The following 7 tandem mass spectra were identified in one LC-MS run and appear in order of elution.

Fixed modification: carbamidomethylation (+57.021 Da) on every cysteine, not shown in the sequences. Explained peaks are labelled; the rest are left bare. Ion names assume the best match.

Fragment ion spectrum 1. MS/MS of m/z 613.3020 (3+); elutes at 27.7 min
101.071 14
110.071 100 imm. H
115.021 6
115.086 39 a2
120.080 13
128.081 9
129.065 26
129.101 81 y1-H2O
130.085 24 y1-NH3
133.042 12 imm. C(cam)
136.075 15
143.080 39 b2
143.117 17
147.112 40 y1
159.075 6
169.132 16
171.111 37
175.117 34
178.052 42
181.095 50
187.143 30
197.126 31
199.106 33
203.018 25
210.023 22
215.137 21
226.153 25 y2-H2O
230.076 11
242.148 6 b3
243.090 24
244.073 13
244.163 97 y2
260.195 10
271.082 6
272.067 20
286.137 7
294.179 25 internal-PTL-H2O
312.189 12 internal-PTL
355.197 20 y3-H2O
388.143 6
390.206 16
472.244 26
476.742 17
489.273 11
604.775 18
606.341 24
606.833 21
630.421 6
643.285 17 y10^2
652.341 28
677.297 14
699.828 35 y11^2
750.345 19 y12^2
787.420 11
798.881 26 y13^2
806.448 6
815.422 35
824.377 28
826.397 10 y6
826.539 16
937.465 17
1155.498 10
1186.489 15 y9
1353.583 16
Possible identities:
1. AAVPTLVACERCHEPK (very strong)
Mass error: -7.2 ppm
Bond coverage: 9 of 15
Neutral mass: 1836.884 Da
Order not fixed by the main ion series: A8-E10, R11-E14

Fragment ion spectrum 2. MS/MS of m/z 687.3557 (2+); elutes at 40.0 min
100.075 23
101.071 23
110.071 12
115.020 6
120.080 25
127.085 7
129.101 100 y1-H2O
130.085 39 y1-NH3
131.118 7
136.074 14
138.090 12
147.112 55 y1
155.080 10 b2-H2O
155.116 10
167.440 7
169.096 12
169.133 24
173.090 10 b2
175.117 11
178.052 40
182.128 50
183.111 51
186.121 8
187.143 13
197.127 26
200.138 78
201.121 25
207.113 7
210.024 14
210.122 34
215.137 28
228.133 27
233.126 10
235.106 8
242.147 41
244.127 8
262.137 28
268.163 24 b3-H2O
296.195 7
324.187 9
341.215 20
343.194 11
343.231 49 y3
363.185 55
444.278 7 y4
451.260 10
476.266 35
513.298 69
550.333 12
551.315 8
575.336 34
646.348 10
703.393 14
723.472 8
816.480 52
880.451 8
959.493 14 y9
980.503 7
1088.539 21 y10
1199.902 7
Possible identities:
1. ATLEDADITTPVK (very strong)
Mass error: -8.5 ppm
Bond coverage: 6 of 12
Neutral mass: 1372.697 Da
Order not fixed by the main ion series: A1-T2, D5-T9, P11-V12

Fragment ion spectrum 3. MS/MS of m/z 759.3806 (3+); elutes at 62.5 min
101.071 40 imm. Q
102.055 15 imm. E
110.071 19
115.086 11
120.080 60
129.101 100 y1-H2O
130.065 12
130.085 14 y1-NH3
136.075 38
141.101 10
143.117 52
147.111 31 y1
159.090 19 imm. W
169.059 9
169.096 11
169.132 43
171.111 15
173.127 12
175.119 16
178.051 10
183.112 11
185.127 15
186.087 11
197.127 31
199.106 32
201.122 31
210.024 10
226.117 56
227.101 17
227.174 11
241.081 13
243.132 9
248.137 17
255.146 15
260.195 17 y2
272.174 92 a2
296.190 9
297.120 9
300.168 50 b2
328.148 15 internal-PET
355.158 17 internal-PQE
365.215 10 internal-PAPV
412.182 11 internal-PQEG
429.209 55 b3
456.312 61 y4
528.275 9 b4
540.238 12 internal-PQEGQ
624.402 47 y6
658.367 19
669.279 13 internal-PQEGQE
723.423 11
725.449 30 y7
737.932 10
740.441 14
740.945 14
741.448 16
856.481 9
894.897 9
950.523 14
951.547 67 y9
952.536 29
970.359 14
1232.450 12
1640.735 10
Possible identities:
1. WIEVPQEGQEEPETPAPVLK (strong)
Mass error: -7.6 ppm
Bond coverage: 9 of 19
Neutral mass: 2275.120 Da
Order not fixed by the main ion series: W1-I2, P5-E11, P12-E13, P15-A16, P17-V18

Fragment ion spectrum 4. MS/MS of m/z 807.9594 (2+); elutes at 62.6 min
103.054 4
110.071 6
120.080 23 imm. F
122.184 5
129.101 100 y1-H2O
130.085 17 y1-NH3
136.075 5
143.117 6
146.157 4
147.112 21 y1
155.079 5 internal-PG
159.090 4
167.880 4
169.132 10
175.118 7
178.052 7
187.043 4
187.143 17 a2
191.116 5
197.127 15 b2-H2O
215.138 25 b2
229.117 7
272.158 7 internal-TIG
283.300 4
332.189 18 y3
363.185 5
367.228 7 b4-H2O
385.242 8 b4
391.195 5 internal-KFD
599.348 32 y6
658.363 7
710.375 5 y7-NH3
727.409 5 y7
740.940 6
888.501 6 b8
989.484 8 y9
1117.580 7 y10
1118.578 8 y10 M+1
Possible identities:
1. ITIGIKFDQPGLGQK (very strong)
Mass error: -6.1 ppm
Bond coverage: 8 of 14
Neutral mass: 1613.904 Da
Order not fixed by the main ion series: I1-T2, I3-G4, F7-D8, P10-L12, G13-Q14

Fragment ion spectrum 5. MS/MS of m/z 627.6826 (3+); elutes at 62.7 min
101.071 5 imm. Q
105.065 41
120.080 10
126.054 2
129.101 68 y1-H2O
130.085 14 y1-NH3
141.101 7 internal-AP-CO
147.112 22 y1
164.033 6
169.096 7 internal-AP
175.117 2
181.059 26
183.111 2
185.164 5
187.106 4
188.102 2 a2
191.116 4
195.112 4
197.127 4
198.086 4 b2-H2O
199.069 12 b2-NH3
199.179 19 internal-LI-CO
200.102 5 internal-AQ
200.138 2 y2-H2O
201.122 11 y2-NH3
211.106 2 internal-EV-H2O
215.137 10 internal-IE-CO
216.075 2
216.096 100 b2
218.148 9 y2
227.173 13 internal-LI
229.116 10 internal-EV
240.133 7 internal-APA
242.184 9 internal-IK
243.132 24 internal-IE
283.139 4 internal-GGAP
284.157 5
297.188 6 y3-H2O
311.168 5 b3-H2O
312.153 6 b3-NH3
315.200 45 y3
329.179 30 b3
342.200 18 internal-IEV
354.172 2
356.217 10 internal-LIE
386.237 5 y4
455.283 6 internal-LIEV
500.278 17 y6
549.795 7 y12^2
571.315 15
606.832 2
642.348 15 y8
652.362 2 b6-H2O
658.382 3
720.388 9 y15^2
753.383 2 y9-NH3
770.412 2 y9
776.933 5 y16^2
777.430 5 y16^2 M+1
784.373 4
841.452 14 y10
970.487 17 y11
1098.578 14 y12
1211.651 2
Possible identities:
1. SQLIEVIKEAQAAGGAPAK (very strong)
Mass error: -5.7 ppm
Bond coverage: 13 of 18
Neutral mass: 1880.026 Da
Order not fixed by the main ion series: S1-Q2, E5-I7

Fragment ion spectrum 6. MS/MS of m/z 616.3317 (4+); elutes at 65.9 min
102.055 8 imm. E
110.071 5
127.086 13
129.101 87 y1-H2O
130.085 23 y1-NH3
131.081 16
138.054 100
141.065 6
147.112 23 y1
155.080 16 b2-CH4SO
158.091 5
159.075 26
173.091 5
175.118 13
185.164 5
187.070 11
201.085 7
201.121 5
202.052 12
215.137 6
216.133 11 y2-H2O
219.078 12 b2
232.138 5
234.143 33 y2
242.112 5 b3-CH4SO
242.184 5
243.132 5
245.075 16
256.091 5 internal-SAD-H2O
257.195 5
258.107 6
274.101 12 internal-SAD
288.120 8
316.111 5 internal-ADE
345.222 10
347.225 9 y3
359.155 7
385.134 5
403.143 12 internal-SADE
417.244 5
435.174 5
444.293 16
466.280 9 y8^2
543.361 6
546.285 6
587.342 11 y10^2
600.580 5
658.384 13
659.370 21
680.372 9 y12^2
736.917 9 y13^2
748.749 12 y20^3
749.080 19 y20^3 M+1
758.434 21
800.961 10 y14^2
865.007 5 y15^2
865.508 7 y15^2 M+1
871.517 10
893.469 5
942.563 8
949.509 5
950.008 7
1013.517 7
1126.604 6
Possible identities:
1. AM[+15.9949]SADEIKKLADLESREVLLSK (strong)
Mass error: -4.9 ppm
Bond coverage: 10 of 21
Neutral mass: 2461.298 Da
Order not fixed by the main ion series: A1-M2, S3-I7, A11-D12, L13-E14, S15-L19

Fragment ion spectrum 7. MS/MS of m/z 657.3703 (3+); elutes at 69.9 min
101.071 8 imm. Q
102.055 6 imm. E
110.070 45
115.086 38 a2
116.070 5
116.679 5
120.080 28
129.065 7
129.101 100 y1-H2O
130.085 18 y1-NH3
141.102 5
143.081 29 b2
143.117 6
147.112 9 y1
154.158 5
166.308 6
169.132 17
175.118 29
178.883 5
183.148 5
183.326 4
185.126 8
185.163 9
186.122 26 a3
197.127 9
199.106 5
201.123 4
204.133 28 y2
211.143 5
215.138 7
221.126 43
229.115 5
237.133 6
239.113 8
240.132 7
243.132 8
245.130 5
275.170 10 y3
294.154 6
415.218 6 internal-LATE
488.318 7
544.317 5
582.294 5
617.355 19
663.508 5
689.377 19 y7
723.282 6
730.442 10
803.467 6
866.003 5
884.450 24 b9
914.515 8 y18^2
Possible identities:
1. AAASALRQDVGKLATELAGK (strong)
Mass error: -3.3 ppm
Bond coverage: 6 of 19
Neutral mass: 1969.089 Da
Order not fixed by the main ion series: A3-D9, V10-L13, A14-L17

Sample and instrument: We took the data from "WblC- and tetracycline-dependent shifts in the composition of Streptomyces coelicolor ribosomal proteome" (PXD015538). Organism of origin: Streptomyces coelicolor A3(2). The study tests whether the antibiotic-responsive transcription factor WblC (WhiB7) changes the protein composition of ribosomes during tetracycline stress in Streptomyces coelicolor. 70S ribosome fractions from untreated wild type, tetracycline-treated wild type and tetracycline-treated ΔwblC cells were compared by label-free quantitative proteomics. Sample details: strain: A3(2); material: 70S ribosome fraction; genotype: wblC deletion mutant; treatment: tetracycline; dose: 0.25 µg/ml; time: 2 h. Cleavage enzyme: trypsin. Precursors were fragmented using HCD; instrument: Q Exactive.